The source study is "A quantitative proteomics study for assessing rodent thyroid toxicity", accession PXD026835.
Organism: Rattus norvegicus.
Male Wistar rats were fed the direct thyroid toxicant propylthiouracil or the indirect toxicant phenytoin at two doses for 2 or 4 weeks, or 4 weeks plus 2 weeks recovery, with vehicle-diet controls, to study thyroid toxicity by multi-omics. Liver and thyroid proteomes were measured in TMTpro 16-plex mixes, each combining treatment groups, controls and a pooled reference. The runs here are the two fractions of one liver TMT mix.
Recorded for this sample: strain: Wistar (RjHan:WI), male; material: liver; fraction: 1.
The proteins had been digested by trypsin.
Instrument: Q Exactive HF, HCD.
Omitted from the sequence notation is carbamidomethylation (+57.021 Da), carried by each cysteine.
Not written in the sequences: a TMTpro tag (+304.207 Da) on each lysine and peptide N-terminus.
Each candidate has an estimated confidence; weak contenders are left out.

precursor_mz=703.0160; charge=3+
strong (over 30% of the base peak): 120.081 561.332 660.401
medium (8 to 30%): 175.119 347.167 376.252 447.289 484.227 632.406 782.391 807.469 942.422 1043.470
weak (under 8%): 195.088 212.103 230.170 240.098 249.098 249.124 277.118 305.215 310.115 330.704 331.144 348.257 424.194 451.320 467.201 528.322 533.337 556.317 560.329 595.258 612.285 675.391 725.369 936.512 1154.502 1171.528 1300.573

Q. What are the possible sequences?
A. AANVFEQTCGLQHGDR 0.99

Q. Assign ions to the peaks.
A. {"immonium F": 120.081, "y1": 175.119, "internal HG": 195.088, "internal FE-CO": 249.124, "internal FE": 277.118, "whole tag": 305.215, "internal HGD": 310.115, "internal CGL": 331.144, "y3": 347.167, "a1": 348.257, "b1": 376.252, "b2": 447.289, "y4-NH3": 467.201, "y4": 484.227, "a3": 533.337, "b3": 561.332, "y5-NH3": 595.258, "y5": 612.285, "a4": 632.406, "b4": 660.401, "y6": 725.369, "y7": 782.391, "b5": 807.469, "b6": 936.512, "y8": 942.422, "y9": 1043.470, "y10-NH3": 1154.502, "y10": 1171.528, "y11": 1300.573}

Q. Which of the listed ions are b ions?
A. b1, b2, b3, b4, b5 and b6.